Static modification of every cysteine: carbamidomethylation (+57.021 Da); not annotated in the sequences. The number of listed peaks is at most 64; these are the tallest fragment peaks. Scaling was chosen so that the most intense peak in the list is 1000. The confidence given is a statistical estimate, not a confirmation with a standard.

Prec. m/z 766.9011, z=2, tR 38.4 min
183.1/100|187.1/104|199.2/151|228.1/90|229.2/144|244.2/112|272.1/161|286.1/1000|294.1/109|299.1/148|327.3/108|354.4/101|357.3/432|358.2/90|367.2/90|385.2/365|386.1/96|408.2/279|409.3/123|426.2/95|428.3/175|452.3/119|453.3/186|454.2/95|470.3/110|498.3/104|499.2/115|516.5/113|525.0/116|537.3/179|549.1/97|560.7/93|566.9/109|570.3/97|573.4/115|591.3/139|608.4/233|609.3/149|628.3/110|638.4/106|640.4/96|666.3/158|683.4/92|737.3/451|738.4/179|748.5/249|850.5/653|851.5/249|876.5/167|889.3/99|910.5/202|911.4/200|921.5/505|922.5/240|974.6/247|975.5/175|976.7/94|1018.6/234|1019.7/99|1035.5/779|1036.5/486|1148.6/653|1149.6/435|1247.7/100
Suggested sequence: LGDVLNALEAENFK
Confidence: confident
Mods: none; Chemical formula: C68H109N17O23; Theoretical neutral mass: 1531.7882 Da; Bond coverage: 10 of 13; Order not fixed by the main ion series: L1-D3, F13-K14
Explained peaks:
  294.1 y2 +FK
  408.2 y3 +N
  537.3 y4 +E
  608.4 y5 +A
  737.3 y6 +E
  850.5 y7 +L
  921.5 y8 +A
  1035.5 y9 +N
  1148.6 y10 +L
  1247.7 y11 +V
  286.1 b3 +LGD
  385.2 b4 +V
  498.3 b5 +L
  683.4 b7 +NA
  591.3 y5-NH3
  367.2 b4-H2O
  666.3 b7-NH3
  357.3 a4
  470.3 a5
  386.1 b4 M+1
  738.4 y6 M+1
  851.5 y7 M+1
  922.5 y8 M+1
  1036.5 y9 M+1
  1149.6 y10 M+1

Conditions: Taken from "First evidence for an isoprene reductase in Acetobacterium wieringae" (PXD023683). Recorded for this sample: organism: enrichment culture (Acetobacterium wieringae and Comamonas sp.); material: cells; medium: H2/bicarbonate minimal medium; treatment: isoprene; time: 10 days. Proteolysis: trypsin. Spectra were acquired by HCD fragmentation; the instrument was Orbitrap Fusion Lumos. Expect fragment mass errors of up to 0.5 m/z.